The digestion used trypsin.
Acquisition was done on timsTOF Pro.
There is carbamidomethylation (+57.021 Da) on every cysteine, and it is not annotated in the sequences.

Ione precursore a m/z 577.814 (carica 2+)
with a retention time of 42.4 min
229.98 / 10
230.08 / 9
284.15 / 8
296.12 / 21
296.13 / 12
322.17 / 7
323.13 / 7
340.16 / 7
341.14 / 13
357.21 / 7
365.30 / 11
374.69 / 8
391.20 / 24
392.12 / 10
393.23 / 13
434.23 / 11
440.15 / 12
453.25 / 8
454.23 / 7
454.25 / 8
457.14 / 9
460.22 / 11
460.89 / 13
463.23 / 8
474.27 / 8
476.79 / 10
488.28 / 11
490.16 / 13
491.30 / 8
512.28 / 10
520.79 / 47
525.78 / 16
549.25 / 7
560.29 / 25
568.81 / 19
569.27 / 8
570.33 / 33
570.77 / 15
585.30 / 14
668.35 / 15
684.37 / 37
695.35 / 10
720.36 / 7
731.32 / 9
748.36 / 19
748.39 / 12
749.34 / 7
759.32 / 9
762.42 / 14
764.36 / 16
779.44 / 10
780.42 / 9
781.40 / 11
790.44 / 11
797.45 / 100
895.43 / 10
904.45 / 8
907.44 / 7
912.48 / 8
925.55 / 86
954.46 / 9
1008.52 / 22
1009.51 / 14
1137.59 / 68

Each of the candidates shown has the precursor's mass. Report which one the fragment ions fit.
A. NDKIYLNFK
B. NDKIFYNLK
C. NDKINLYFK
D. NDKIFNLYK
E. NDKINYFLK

Option E: NDKINYFLK.

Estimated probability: 0.99
Explained peaks:
797.45 → y6
925.55 → y7
520.79 → y8^2
684.37 → y5
570.33 → y4
391.20 → internal INY
1008.52 → b8
568.81 → precursor-H2O^2
748.36 → b6
585.30 → b5
341.14 → b3-NH3
512.28 → y8-NH3^2
895.43 → b7
230.08 → b2
780.42 → y6-NH3
284.15 → b5-H2O^2
374.69 → b6^2
453.25 → b4-H2O
720.36 → a6
340.16 → b3-H2O
357.21 → internal DKI
454.23 → b4-NH3